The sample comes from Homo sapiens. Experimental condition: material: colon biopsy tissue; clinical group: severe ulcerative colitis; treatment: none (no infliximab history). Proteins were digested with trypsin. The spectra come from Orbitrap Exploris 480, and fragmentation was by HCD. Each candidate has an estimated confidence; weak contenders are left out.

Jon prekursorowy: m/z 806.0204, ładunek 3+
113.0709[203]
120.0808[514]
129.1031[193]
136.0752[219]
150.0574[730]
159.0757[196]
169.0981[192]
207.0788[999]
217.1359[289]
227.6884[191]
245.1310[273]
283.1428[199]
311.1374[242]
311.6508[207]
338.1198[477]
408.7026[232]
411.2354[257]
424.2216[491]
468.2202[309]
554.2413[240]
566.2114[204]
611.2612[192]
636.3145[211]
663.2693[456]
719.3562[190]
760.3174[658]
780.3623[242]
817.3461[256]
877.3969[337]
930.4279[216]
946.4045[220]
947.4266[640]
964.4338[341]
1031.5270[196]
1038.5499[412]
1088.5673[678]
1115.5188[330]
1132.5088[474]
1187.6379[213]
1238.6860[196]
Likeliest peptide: GAINMGDAFSPAPAGNQGPPPMMGM (confidence 0.90)
Theoretical neutral mass: 2415.0480 Da
Error: -3.6 ppm
Intensity explained: 46%
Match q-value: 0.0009
Observed mass: 2415.039 Da
Specificity: one end was not made by the enzyme
Order not shown by the fragments: G1-F9, P11-A12, P13-Q17, P21-M22
Peak labels:
mz,ion
120.0808,imm(F)
150.0574,y1+
169.0981,PA internal
207.0788,y2+
338.1198,y3+
468.2202,PAGNQ internal
566.2114,y5+
663.2693,y6+
760.3174,y7+
817.3461,y8+
877.3969,b9+
946.4045,b10-H2O+
964.4338,b10+
1132.5088,b12+